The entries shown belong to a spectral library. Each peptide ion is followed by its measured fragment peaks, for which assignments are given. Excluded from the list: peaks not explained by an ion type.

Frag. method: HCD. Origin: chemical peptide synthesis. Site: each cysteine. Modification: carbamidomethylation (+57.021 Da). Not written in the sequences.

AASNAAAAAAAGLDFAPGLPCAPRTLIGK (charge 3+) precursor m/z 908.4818
326.145	10	b4-H2O
344.156	14	b4
398.168	21	b5-NH3
415.193	26	b5
469.204	22	b6-NH3
486.230	14	b6
540.241	23	b7-NH3
556.814	18	y10++
557.266	10	b7
611.273	16	b8-NH3
628.310	14	b8
690.397	34	y13++
699.342	14	b9
725.912	9	y14++
770.380	13	b10
799.445	9	y15++
841.418	18	b11
856.962	12	y16++
880.420	10	b12-H2O
902.808	100	precursor-NH3+++
913.489	12	y17++
942.012	53	y18++
977.533	43	y19++
1013.049	46	y20++
1048.571	53	y21++
1084.087	69	y22++
1112.614	12	y10
1119.616	72	y23++
1126.551	15	b14
1155.131	78	y24++
1190.649	38	y25++
1379.777	12	y13
Conf.: high, 99%

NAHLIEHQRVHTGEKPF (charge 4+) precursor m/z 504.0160
110.071	74	Imm-H
120.081	39	Imm-F
158.092	45	a2
186.087	13	b2
209.104	24	int. AH
223.154	14	int. HL-CO
251.150	22	int. HL
263.139	100	y2
305.135	15	b3-H2O
323.144	23	b3
436.230	14	b4
445.904	32	b11+++
457.747	78	y8++
475.503	22	y16++++
499.516	45	precursor-H2O++++
499.762	89	precursor-NH3++++
500.012	81	precursor-NH3++++ iso1
526.611	22	y13+++
549.305	15	b5
564.307	45	y14+++
577.298	19	y5
584.308	16	b15+++
599.820	17	b10++
609.993	57	y15+++
633.667	18	y16+++
668.352	31	b11++
678.360	24	b6
732.866	20	y12++
789.415	24	y13++
Conf.: high, 99%